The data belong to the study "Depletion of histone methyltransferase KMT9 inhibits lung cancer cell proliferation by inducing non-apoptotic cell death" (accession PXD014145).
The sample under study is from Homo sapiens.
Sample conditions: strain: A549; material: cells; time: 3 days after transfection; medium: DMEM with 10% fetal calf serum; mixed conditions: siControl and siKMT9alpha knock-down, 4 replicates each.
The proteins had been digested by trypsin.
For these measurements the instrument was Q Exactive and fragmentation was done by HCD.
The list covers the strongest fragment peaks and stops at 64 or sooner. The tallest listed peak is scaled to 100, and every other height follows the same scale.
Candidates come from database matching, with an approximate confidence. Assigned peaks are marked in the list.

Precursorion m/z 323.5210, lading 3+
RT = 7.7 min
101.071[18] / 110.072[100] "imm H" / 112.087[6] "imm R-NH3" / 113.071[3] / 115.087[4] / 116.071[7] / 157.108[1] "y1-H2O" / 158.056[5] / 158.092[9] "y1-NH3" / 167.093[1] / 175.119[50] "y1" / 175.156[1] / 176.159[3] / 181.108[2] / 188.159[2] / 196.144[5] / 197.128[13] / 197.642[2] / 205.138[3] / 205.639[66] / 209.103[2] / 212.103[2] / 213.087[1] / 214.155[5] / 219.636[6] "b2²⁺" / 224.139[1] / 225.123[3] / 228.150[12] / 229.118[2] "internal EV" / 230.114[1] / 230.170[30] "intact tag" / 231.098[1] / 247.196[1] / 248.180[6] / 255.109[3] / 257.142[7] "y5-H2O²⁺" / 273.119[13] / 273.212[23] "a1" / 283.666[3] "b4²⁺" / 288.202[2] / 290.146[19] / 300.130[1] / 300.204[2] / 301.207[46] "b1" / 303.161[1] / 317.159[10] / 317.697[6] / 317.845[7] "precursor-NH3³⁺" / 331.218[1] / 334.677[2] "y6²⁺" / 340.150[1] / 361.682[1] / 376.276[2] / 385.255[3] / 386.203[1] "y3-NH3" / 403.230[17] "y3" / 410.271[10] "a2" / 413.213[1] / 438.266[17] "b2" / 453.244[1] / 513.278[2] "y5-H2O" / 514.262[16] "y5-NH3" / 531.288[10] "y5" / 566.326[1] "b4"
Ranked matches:
1) [TMT6plex]-AHGAEVR, probability 55%
Neutral mass: 967.541 Da